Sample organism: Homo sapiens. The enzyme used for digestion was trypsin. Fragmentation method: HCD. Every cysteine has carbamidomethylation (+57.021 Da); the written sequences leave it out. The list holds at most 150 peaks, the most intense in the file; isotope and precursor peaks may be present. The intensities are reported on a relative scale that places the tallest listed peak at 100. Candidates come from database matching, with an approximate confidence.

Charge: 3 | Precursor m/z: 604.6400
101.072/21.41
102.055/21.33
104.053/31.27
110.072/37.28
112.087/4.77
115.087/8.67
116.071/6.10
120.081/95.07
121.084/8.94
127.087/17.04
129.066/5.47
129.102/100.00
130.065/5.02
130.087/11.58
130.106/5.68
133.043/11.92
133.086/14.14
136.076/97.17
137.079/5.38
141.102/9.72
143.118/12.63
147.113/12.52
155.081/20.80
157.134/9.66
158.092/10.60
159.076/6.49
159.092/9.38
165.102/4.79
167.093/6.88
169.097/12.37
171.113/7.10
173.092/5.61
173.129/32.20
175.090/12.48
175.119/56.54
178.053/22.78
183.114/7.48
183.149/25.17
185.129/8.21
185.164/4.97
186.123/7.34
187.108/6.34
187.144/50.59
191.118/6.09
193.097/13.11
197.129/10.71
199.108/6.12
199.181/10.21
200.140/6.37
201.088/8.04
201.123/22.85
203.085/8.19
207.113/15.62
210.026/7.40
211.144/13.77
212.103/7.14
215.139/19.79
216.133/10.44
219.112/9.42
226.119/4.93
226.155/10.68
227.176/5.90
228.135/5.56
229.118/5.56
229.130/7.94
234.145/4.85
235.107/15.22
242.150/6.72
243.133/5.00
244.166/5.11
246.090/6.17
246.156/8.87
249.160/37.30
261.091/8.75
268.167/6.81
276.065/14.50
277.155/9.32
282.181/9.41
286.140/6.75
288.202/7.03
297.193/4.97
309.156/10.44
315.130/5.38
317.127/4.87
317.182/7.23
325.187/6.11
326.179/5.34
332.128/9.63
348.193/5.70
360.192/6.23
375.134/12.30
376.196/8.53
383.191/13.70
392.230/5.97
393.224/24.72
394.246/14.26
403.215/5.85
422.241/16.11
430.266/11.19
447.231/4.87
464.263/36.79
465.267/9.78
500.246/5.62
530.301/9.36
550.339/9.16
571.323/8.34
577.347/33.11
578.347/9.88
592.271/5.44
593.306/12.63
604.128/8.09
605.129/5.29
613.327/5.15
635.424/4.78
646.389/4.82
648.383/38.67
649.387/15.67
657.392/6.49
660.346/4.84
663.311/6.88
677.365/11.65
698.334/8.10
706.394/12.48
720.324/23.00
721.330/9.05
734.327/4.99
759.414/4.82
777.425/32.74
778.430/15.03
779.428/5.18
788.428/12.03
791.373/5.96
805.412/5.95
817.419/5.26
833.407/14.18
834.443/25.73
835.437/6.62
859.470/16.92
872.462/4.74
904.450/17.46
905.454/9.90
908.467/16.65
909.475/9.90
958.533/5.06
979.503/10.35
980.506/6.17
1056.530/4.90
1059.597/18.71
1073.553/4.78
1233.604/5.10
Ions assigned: y1 +R at 175.119, y2 +A at 246.156, y3 +F at 393.224, y4 +A at 464.263, y5 +I at 577.347, y6 +A at 648.383, y7 +E at 777.425, y8 +M at 908.467, y9 +A at 979.503, b6 at 592.271, b7 +A at 663.311, b8 +G at 720.324, b9 +I at 833.407, b10 +A at 904.450, y1-NH3 at 158.092, y2-NH3 at 229.130, y3-NH3 at 376.196, y4-NH3 at 447.231, y7-H2O at 759.414, b2-H2O at 203.085, a2 at 193.097, internal AGI at 242.150, internal DAAG at 315.130, internal AME at 332.128, imm E at 102.055, imm M at 104.053, imm R-NH3 at 112.087, imm F at 120.081, imm Y at 136.076, imm F iso1 at 121.084, imm Y iso1 at 137.079, y4 iso1 at 465.267, y5 iso1 at 578.347, y6 iso1 at 649.387, b8 iso1 at 721.330, y7 iso1 at 778.430, y7 iso2 at 779.428, b10 iso1 at 905.454, y8 iso1 at 909.475, y9 iso1 at 980.506
First choice: GYGKDAAGIAMEAIAFAR - confident, 99%
Modified residues: none; Formula: C80H126N22O24S; Monoisotopic mass: 1810.9036 Da; Share of listed intensity explained: 38%; Bonds covered: 12 of 17; Protein's organism: Homo sapiens; Stretches of unproven order: G1-A6